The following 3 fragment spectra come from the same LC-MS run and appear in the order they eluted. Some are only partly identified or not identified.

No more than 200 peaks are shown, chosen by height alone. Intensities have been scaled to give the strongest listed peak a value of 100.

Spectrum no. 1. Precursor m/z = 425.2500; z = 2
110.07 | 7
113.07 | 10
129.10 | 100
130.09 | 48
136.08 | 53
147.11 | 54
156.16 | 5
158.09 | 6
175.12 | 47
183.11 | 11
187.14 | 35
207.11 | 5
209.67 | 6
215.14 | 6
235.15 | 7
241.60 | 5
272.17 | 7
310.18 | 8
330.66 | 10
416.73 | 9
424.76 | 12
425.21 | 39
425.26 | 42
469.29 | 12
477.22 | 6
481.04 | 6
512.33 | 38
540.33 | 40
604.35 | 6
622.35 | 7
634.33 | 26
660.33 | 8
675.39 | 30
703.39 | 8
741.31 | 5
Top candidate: RALQAYK [more likely than not, 75%]
Observed mass: 848.485 Da
Fragment matches: y1 = 147.11, y2 = 310.18, y5 = 622.35, b4 = 469.29, b4++ = 235.15, b5 = 540.33, b6 = 703.39, y1-H2O = 129.10, y1-NH3 = 130.09, a5 = 512.33, a6 = 675.39, prec-NH3++ = 416.73, immonium Y = 136.08

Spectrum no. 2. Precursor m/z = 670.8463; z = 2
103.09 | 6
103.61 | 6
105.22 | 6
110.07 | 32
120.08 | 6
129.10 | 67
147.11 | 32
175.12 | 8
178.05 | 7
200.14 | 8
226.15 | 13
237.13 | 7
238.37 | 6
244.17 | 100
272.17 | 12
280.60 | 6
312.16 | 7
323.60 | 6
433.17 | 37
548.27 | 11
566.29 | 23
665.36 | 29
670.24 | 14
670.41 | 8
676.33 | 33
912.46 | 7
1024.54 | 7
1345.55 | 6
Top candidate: ESLVHVPGYDPK [highly likely, 90%]
Modifications: none
Taxon: Homo sapiens
Observed mass: 1339.678 Da
Fragment matches: y1 = 147.11, y2 = 244.17, y6 = 676.33, y8 = 912.46, b5 = 566.29, b6 = 665.36, y1-H2O = 129.10, y2-H2O = 226.15, b3-H2O = 312.16, int(VH) = 237.13, int(PGYD) = 433.17, immonium H = 110.07

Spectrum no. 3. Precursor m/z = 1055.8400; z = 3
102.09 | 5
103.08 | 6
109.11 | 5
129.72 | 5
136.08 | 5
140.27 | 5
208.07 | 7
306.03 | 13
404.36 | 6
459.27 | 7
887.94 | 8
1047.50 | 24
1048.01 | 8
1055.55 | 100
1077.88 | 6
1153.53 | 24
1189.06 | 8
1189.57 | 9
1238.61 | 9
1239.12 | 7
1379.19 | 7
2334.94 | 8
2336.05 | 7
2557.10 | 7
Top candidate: YMNPAIVAPDGFDIIDMTAGGQINSDQRR [about even, 60%]
Observed mass: 3164.498 Da
Fragment matches: y3 = 459.27, y16++ = 887.94, y19++ = 1047.50, y21++ = 1153.53, y22++ = 1189.06, y23++ = 1238.61, y26++ = 1379.19, immonium Y = 136.08, y19++ isotope = 1048.01

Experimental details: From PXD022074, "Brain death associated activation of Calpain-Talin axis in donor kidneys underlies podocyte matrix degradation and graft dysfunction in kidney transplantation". Organism of origin: Homo sapiens. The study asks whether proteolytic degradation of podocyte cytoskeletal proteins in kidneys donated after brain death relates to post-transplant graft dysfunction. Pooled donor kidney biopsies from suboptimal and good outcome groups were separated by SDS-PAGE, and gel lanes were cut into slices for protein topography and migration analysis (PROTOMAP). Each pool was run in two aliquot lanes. Experimental condition: run type: fraction series; material: kidney cortex biopsy, pooled; fraction: gel slice 05. Protein digestion was performed with trypsin. MS used: Q Exactive HF.